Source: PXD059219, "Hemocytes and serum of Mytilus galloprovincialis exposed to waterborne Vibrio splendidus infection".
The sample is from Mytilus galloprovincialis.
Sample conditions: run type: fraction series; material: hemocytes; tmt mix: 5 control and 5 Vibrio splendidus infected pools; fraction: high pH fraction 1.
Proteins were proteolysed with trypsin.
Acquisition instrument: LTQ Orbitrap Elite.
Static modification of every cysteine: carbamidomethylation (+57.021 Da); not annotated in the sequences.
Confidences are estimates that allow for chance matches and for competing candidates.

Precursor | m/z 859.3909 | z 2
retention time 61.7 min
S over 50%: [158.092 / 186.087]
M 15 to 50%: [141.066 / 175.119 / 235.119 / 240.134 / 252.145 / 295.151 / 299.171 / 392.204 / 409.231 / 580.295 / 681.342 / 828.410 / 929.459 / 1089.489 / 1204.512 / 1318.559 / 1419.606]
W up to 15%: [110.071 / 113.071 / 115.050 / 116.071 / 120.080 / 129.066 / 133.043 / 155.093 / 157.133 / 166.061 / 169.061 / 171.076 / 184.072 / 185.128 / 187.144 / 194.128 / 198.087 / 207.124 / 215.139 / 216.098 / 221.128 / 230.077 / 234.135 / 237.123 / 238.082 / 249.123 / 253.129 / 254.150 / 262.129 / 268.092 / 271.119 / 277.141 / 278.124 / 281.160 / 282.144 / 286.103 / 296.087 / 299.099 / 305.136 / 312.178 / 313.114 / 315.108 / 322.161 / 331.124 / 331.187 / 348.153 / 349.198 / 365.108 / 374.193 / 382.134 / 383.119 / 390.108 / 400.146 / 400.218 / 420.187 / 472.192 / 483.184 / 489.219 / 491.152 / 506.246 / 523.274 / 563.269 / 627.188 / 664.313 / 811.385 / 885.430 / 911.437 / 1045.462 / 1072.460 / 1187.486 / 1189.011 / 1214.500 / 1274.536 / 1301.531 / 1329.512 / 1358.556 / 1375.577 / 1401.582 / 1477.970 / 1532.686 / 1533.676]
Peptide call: NAITNDCTFTGNPHR
ID confidence: 99%
Runners-up: none close
PTMs: only the fixed ones
Molecular formula: C70H108N24O25S
Error: +2.0 ppm
Explained intensity: 78%
Bonds covered: 13 of 14
From protein: Uncharacterized protein (MGAL_10B025067, A0A8B6BDZ2)
Neutral mass: 1716.767 Da
Stretches of unproven order: N1-A2
Fragment matches: 158.09 = a2, 186.09 = b2, 392.20 = y3-NH3, 1089.49 = y9, 175.12 = y1, 1419.61 = y12, 409.23 = y3, 828.41 = y7, 681.34 = y6, 235.12 = internal PH, 580.30 = y5, 299.17 = b3, 295.15 = y2-NH3, 929.46 = y8, 1318.56 = y11, 1204.51 = y10, 331.12 = internal TND, 207.12 = internal PH-CO, 215.14 = internal IT, 110.07 = H immonium, 216.10 = internal TN, 282.14 = b3-NH3, 811.39 = y7-NH3, 312.18 = y2, 230.08 = internal ND, 563.27 = y5-NH3, 506.25 = y4-NH3, 523.27 = y4, 1072.46 = y9-NH3, 1301.53 = y11-NH3, 281.16 = b3-H2O, 1187.49 = y10-NH3, 157.13 = internal AI-CO, 664.31 = y6-NH3, 249.12 = internal TF, 187.14 = internal IT-CO, 169.06 = b2-NH3, 133.04 = C(cam) immonium, 313.11 = internal TND-H2O, 420.19 = internal FTGN, 198.09 = internal TN-H2O, 390.11 = internal NDC, 185.13 = internal AI, 221.13 = internal TF-CO, 400.22 = b4, 491.15 = internal TNDC, 1532.69 = y13, 120.08 = F immonium